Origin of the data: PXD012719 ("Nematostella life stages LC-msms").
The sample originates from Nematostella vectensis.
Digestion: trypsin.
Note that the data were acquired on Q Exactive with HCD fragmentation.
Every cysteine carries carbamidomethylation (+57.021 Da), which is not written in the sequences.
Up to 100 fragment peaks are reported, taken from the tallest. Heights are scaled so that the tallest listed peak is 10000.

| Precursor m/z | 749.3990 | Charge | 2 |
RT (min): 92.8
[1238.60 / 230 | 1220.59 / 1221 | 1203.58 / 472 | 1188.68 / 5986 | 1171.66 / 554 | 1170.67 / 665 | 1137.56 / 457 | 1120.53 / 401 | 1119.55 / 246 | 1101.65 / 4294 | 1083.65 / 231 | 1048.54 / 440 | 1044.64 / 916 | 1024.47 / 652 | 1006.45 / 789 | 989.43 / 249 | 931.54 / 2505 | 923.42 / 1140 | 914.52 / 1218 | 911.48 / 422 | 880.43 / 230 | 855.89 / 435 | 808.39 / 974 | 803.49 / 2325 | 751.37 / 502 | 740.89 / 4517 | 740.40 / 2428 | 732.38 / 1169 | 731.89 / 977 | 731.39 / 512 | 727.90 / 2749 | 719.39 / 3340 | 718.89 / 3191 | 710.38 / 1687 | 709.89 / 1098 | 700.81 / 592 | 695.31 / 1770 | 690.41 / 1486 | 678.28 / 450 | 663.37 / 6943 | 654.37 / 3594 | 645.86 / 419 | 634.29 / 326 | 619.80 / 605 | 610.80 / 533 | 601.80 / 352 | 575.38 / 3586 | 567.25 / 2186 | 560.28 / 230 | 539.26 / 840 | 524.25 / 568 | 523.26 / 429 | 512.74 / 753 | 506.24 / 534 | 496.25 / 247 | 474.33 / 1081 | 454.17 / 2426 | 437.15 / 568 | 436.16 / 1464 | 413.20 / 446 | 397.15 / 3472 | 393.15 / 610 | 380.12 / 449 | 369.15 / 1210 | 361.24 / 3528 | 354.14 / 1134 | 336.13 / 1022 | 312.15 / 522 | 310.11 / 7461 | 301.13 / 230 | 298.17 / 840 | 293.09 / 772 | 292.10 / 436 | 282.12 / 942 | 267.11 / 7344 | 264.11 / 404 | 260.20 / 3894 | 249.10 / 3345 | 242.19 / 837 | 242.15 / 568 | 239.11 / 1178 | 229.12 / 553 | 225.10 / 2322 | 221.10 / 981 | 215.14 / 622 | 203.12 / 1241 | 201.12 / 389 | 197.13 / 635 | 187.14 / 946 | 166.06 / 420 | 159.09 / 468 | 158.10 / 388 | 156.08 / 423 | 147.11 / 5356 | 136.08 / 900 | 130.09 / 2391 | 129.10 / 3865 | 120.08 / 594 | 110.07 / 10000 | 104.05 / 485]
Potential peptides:
1. (+43.01)-EHSGLQLDTLTLK (fairly high, 85%)
Calculated monoisotopic mass: 1496.7835 Da | Matched intensity: 70% | Protein: ZP domain-containing protein (NEMVEDRAFT_v1g204835, A7S0C8) | Location: 84-96 | Organism: Nematostella vectensis | Measured neutral mass: 1496.783 Da
Assignments: 110.07 = immonium H, 129.10 = y1-H2O, 130.09 = y1-NH3, 147.11 = y1, 187.14 = int. TL-CO, 197.13 = int. TL-H2O, 201.12 = int. LD-CO, 215.14 = int. TL, 225.10 = int. HS, 229.12 = int. LD, 242.15 = int. LQ, 242.19 = y2-H2O, 260.20 = y2, 282.12 = a2, 292.10 = b2-H2O, 310.11 = b2, 361.24 = y3, 369.15 = a3, 397.15 = b3, 436.16 = b4-H2O, 454.17 = b4, 474.33 = y4, 512.74 = b9^2, 539.26 = a5, 560.28 = b10-H2O^2, 567.25 = b5, 575.38 = y5, 610.80 = b11-H2O^2, 619.80 = b11^2, 654.37 = y12-H2O^2, 663.37 = y12^2, 678.28 = b6-NH3, 690.41 = y6, 695.31 = b6, 740.40 = precursor-H2O^2, 740.89 = precursor-NH3^2, 803.49 = y7, 808.39 = b7, 914.52 = y8-NH3, 923.42 = b8, 931.54 = y8, 1006.45 = b9-H2O, 1024.47 = b9, 1044.64 = y9, 1083.65 = y10-H2O, 1101.65 = y10, 1119.55 = b10-H2O, 1120.53 = b10-NH3, 1137.56 = b10, 1170.67 = y11-H2O, 1171.66 = y11-NH3, 1188.68 = y11, 1220.59 = b11-H2O, 1238.60 = b11